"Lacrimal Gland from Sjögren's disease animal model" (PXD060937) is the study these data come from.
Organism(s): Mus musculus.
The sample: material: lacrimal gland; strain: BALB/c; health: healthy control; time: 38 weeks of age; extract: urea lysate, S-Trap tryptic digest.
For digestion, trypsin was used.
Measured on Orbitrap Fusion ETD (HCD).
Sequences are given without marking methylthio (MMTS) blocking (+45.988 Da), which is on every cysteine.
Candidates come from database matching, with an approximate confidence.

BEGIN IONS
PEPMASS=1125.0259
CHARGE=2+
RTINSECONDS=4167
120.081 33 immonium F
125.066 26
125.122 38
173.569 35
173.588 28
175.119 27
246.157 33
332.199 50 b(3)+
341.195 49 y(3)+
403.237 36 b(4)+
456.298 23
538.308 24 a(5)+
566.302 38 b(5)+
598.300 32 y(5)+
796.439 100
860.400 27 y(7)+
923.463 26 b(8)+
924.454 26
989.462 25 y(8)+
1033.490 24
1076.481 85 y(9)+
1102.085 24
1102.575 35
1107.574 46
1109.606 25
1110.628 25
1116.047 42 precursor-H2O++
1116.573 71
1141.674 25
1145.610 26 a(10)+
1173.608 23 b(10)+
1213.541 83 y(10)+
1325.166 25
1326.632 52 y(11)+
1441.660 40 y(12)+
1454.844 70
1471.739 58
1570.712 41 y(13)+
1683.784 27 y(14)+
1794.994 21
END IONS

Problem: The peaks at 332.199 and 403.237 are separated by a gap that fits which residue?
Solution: The residue matching the gap of 71.038 is alanine (A), residue mass 71.037.

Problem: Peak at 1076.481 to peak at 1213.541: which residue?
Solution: Taking the difference yields 137.060, in agreement with histidine (H), residue mass 137.059.

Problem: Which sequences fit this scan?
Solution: LAFAYLEDLHSEFDEQHGK (very strong, 99%)
Likely interfering peptide: LVSRPQDALEGVILSPSLEAR [z=2] - 175.12 [y(1)+]; 246.16 [y(2)+]; 456.30 [b(4)+]; 796.44 [b(7)+]; 1109.61 [b(10)+]; 1141.67 [y(11)+]; 1454.84 [y(14)+]